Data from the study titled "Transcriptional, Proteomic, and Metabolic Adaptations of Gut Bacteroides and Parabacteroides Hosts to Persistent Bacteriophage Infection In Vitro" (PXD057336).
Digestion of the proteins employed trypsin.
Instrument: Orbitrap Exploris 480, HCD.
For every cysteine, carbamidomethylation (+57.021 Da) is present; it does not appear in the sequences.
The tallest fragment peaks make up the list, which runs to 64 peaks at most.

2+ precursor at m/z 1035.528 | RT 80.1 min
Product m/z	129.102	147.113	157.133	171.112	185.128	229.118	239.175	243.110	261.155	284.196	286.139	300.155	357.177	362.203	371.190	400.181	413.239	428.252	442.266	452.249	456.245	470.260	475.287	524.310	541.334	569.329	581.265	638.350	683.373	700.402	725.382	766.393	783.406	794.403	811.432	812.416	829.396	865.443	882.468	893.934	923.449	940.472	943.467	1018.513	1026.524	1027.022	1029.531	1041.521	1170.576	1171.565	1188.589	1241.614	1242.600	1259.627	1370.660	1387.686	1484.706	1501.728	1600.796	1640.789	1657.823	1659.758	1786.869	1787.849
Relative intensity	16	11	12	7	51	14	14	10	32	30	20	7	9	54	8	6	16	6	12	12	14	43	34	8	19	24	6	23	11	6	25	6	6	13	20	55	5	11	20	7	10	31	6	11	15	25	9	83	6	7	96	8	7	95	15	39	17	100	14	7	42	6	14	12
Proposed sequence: LAVEGVNQAFTQSSYLTNK
Certainty: 0.99
Modifications: none; Molecular formula: C91H144N24O31; Theoretical neutral mass: 2069.0429 Da; Explained intensity: 92%; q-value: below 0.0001; Protein match: DUF4136 domain-containing protein (DWX27_13710, A0A3E4KWV8); Species: Bacteroides intestinalis; Measured neutral mass: 2069.041 Da; Residues whose order the peaks leave open: L1-A2
Annotated peaks: 129.102 = y1-H2O, 147.113 = y1, 157.133 = a2, 171.112 = int(AV), 185.128 = b2, 229.118 = int(VE), 243.110 = int(NQ), 261.155 = y2, 284.196 = b3, 286.139 = int(VEG), 300.155 = int(AVE), 357.177 = int(AVEG), 362.203 = y3, 400.181 = int(EGVN), 413.239 = b4, 442.266 = a5, 452.249 = b5-H2O, 470.260 = b5, 475.287 = y4, 541.334 = a6, 569.329 = b6, 638.350 = y5, 683.373 = b7, 725.382 = y6, 794.403 = b8-NH3, 811.432 = b8, 812.416 = y7, 865.443 = b9-NH3, 882.468 = b9, 893.934 = y16 2+, 923.449 = y8-NH3, 940.472 = y8, 943.467 = y17 2+, 1026.524 = prec-H2O 2+, 1027.022 = prec-NH3 2+, 1029.531 = b10, 1041.521 = y9, 1170.576 = y10-H2O, 1171.565 = y10-NH3, 1188.589 = y10, 1241.614 = b12-NH3, 1242.600 = y11-NH3, 1259.627 = y11, 1370.660 = y12-NH3, 1387.686 = y12, 1484.706 = y13-NH3, 1501.728 = y13, 1600.796 = y14, 1640.789 = y15-NH3, 1657.823 = y15, 1786.869 = y16